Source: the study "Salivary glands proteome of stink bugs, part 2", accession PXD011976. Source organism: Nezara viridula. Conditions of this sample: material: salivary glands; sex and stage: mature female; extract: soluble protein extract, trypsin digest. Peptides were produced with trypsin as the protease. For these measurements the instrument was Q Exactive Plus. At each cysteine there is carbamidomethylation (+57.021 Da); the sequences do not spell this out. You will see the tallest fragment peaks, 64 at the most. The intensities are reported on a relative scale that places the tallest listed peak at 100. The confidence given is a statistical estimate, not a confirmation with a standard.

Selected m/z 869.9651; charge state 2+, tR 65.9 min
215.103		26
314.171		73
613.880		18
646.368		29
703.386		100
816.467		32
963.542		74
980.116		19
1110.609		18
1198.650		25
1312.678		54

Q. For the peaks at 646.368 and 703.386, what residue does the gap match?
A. The residue matching the gap of 57.018 is glycine (G), residue mass 57.021.

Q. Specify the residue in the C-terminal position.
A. Arginine (R)

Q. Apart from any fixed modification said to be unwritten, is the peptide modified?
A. No, none.

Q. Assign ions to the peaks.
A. 215.103 b(2) | 314.171 b(3) | 646.368 y(6) | 703.386 y(7) | 816.467 y(8) | 963.542 y(9) | 1110.609 y(10) | 1312.678 y(12)

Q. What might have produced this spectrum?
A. VDVIDSFFLGGPLGFR
Posterior probability: 0.99

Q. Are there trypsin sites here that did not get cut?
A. Zero.